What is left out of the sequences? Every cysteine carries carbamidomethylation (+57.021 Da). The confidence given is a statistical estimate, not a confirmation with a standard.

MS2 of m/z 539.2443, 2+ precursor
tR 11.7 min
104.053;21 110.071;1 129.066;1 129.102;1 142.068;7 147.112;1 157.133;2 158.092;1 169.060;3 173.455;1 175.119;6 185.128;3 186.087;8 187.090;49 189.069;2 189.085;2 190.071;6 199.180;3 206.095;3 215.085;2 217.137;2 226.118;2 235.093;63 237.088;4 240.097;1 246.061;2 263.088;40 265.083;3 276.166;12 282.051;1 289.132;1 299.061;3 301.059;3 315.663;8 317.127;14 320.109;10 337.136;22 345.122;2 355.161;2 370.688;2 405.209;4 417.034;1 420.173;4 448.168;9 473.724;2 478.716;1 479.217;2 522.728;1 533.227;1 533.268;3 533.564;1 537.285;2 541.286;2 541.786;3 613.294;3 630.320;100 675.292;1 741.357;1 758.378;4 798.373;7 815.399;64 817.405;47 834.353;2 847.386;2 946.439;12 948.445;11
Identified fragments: y1 175.119, y2 276.166, y3 405.209, y4 533.268, y5 630.320, y5++ 315.663, y6 758.378, y7 815.399, y8 946.439, y8++ 473.724, b2 263.088, b3 320.109, b4 448.168, y1-NH3 158.092, y5-NH3 613.294, y6-NH3 741.357, y6-H2O++ 370.688, y7-NH3 798.373, a2 235.093, a4 420.173, GQ internal 186.087, MG internal 189.069, QP internal 226.118, MGQ internal 317.127, PQE internal 355.161, imm M 104.053
Ranking:
  MMGQPQETR: secure, 99%
Mass error: -0.2 ppm
Explained intensity: 66%
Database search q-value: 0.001
Source protein: 4-deoxy-L-threo-5-hexosulose-uronate ketol-isomerase (kduI, Q8X6I8)
Protein's organism: Escherichia coli
Precursor neutral mass: 1076.474 Da
Specificity: one end was not made by the enzyme
Residues the ladder does not order: none

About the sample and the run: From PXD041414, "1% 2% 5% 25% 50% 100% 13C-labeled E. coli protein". The sample comes from Escherichia coli. Conditions of this sample: material: cells; medium: M9 minimal medium with glucose; extract: TCA-acetone protein extract, FASP tryptic digest; treatment: 13C-glucose labelling; dose: 5% 13C atom abundance. The proteins had been digested by trypsin. Instrument: Orbitrap Fusion; fragmentation: HCD.